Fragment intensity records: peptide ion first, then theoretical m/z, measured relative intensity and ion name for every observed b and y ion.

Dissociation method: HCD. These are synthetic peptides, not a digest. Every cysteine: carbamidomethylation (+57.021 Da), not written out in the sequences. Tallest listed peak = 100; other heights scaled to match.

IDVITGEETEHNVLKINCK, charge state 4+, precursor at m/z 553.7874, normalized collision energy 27
[
147.113   3 [y1]
229.118   27 [b2]
307.143   2 [y2]
328.187   19 [b3]
388.228   1 [y6^2]
421.186   3 [y3]
441.271   2 [b4]
452.575   1 [y11^3]
494.784   2 [y8^2]
495.589   1 [y12^3]
534.270   5 [y4]
538.603   3 [y13^3]
557.610   18 [y14^3]
563.313   5 [y9^2]
591.293   56 [y15^3]
627.835   4 [y10^2]
628.988   31 [y16^3]
662.010   15 [y17^3]
678.359   11 [y11^2]
689.346   1 [b18^3]
700.353   13 [y18^3]
742.880   14 [y12^2]
775.449   2 [y6]
807.401   9 [y13^2]
835.912   54 [y14^2]
886.436   100 [y15^2]
942.978   20 [y16^2]
988.561   1 [y8]
]

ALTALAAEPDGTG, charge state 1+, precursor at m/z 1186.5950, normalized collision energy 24
[
185.128   1 [b2]
286.176   2 [b3]
349.135   1 [y4]
357.213   7 [b4]
446.188   42 [y5]
470.297   14 [b5]
541.334   25 [b6]
575.231   20 [y6]
612.372   35 [b7]
646.268   14 [y7]
717.305   12 [y8]
741.414   100 [b8]
830.389   6 [y9]
838.467   1 [b9]
901.426   2 [y10]
953.494   2 [b10]
1002.474   2 [y11]
1010.515   2 [b11]
1111.563   12 [b12]
]

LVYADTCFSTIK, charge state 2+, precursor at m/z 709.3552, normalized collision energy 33
[
147.113   8 [y1]
213.160   73 [b2]
260.197   5 [y2]
361.245   10 [y3]
376.223   14 [b3]
378.191   1 [y6^2]
447.260   3 [b4]
448.277   20 [y4]
595.345   17 [y5]
603.279   5 [y10^2]
663.335   1 [b6]
755.376   20 [y6]
856.423   34 [y7]
971.450   69 [y8]
1042.487   70 [y9]
1205.551   100 [y10]
1304.619   6 [y11]
]

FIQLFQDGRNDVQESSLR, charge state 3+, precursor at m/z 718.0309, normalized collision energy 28
[
175.119   5 [y1]
261.160   20 [b2]
389.218   33 [b3]
462.267   5 [y4]
502.302   7 [b4]
591.310   6 [y5]
630.818   19 [y11^2]
649.371   2 [b5]
667.828   3 [b11^2]
688.332   14 [y12^2]
719.368   11 [y6]
752.361   32 [y13^2]
818.437   6 [y7]
825.895   73 [y14^2]
882.437   72 [y15^2]
946.466   100 [y16^2]
1003.008   4 [y17^2]
1047.506   2 [y9]
]

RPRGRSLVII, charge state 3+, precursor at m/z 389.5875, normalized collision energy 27
[
132.102   71 [y1]
205.635   6 [b3^2]
245.186   13 [y2]
412.254   26 [b7^2]
461.788   100 [b8^2]
518.330   54 [b9^2]
]

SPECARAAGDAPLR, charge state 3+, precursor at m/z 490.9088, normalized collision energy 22
[
175.119   2 [y1]
185.092   20 [b2]
193.132   2 [y3^2]
228.650   1 [y4^2]
288.203   1 [y2]
314.135   8 [b3]
314.674   1 [y6^2]
350.193   1 [y7^2]
351.155   5 [b6^2]
385.256   9 [y3]
386.674   5 [b7^2]
422.193   16 [b8^2]
450.703   4 [b9^2]
456.293   15 [y4]
463.762   6 [y9^2]
474.165   3 [b4]
499.281   21 [y10^2]
508.217   11 [b10^2]
543.735   6 [b11^2]
545.202   1 [b5]
571.320   4 [y5]
579.296   50 [y11^2]
592.262   1 [b12^2]
628.341   15 [y6]
643.817   100 [y12^2]
648.804   2 [b13^2]
692.344   16 [y13^2]
699.378   3 [y7]
701.304   1 [b6]
770.416   2 [y8]
772.341   1 [b7]
843.378   1 [b8]
900.399   1 [b9]
1015.426   1 [b10]
1086.463   1 [b11]
]